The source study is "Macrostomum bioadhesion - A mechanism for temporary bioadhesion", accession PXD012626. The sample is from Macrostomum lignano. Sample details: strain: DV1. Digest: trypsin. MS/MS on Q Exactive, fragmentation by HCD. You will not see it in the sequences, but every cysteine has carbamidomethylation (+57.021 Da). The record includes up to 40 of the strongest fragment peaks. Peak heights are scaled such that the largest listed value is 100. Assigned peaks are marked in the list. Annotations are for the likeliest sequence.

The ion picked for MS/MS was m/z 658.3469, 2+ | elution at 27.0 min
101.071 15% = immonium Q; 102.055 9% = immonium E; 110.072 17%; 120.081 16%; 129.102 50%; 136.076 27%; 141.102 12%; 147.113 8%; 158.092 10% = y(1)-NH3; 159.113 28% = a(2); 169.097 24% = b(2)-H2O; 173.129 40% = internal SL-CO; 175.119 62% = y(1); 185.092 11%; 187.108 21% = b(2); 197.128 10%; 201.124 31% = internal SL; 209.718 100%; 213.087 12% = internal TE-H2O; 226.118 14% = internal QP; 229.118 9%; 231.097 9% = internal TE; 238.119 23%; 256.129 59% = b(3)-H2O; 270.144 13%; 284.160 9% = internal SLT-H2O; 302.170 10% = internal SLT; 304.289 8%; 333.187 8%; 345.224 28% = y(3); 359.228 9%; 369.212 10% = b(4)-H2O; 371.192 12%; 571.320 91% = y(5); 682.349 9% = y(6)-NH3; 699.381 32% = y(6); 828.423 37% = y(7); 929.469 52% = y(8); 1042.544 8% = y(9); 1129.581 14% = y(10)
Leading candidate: VSSLTEQPEGIR
Probability correct: 0.99
Bond coverage: 8 of 11 | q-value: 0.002 | Precursor neutral mass: 1314.679 Da